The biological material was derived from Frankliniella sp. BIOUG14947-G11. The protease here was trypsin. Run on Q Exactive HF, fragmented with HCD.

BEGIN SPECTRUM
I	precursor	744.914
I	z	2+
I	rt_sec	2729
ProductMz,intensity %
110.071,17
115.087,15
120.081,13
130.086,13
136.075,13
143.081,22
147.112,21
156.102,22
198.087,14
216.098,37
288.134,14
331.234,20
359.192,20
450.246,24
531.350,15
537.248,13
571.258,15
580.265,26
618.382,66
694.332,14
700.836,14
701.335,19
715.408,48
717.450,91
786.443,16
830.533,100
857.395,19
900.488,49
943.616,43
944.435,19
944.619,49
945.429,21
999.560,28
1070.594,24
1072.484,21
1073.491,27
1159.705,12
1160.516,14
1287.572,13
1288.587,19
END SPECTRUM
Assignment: GTFLAVNAPSGK[Lactyl]VR (low)
Interpreted peaks: 120.081 -> Imm-F, 288.134 -> b3-H2O, 715.408 -> y6, 786.443 -> y7, 900.488 -> y8, 999.560 -> y9, 1070.594 -> y10